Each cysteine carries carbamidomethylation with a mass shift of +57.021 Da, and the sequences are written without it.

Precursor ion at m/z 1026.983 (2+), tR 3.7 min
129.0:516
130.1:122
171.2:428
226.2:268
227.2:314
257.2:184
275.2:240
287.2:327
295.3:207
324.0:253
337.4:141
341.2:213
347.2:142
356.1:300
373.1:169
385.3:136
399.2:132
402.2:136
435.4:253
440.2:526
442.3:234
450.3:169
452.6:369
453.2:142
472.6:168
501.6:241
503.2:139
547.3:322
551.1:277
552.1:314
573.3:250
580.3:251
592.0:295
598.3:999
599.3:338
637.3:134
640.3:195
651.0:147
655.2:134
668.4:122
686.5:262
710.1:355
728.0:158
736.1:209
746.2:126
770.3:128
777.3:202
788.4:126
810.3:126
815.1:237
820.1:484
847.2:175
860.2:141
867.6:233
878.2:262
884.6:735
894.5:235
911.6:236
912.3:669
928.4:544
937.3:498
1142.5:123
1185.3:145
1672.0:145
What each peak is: 275.2 is y(2), 598.3 is y(5), 911.6 is y(8), 640.3 is b(6), 1142.5 is b(10), 129.0 is y(1)-H2O, 257.2 is y(2)-H2O, 580.3 is y(5)-H2O, 668.4 is y(6)-NH3, 894.5 is y(8)-NH3, 171.2 is a(2), 884.6 is y(15) 2+ or b(8), 599.3 is y(5) M+1
Proposed sequence: TPSPKEEDEEPESPPEKK, fairly high, 90%
Elemental formula: C87H137N21O36
Share of listed intensity explained: 27%
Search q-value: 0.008

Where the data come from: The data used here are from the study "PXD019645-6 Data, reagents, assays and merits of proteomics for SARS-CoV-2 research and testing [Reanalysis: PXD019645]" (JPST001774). Proteolysis was carried out with trypsin. Acquired on Orbitrap Fusion Lumos. Low-resolution MS/MS; allow 0.5 m/z on fragment masses.